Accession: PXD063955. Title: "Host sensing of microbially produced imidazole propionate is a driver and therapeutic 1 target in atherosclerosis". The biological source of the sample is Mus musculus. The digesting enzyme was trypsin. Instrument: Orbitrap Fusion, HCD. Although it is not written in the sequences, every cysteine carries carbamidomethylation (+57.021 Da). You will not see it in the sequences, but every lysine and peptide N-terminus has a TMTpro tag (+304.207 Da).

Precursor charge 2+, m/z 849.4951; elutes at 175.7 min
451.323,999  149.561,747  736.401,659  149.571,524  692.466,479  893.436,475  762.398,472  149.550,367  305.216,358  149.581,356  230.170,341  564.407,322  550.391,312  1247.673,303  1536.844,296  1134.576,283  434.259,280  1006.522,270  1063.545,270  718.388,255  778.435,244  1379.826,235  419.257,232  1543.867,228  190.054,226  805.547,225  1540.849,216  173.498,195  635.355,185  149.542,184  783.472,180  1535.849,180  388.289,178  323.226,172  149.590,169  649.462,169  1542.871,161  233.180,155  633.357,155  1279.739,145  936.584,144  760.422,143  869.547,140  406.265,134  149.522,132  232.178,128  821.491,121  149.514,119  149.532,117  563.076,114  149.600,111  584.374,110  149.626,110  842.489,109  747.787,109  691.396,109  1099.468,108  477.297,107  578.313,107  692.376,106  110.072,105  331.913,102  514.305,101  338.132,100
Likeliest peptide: EAQEMIGALK (prob. 0.99)
Chemical formula: C62[13C]14H130N14[15N]4O22S
Monoisotopic mass: 1696.9679 Da
Intensity explained: 35%
Bond coverage: 8 of 9
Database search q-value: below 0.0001
Protein's organism: Mus musculus
Precursor neutral mass: 1696.976 Da
Residues whose order the peaks leave open: A2-Q3
Ion assignments: 451.323 y1, 692.466 y4, 893.436 b5, 762.398 b4, 305.216 cleaved tag, 564.407 y2, 1247.673 b9, 1134.576 b8, 434.259 b1, 1006.522 b6, 1063.545 b7, 805.547 y5, 633.357 b3, 936.584 y6, 406.265 a1, 477.297 a2